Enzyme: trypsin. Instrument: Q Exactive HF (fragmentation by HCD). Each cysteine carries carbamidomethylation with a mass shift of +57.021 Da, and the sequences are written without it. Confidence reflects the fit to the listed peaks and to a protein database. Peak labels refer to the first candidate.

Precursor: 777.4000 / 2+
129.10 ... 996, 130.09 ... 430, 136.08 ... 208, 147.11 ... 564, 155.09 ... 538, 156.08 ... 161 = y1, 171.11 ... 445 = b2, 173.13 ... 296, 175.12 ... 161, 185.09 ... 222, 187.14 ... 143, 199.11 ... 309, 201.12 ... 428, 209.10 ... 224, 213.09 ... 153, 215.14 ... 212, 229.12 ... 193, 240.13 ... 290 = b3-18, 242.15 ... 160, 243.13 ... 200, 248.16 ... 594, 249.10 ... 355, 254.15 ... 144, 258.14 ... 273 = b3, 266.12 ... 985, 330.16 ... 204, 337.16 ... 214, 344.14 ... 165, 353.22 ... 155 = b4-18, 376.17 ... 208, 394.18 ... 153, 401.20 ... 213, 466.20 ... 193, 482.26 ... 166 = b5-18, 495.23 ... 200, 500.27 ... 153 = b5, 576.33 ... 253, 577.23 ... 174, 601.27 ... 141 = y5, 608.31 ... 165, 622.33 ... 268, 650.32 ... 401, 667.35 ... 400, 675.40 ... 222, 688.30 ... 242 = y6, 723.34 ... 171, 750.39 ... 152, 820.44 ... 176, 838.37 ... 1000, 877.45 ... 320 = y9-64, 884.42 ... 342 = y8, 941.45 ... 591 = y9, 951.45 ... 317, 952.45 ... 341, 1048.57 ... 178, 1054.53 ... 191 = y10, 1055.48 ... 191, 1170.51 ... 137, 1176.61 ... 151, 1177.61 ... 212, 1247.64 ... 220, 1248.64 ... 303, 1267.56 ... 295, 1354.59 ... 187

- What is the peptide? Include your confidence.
  VASIEIGPVSGQIM(+15.99)H
Estimated probability: 0.99

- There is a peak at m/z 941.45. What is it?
  That peak, m/z 941.45, is y9: the last 9 residues (GPVSGQIMH), charge 1+.

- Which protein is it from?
  Titin (Ttn, A2ASS6), residues 33351 to 33365.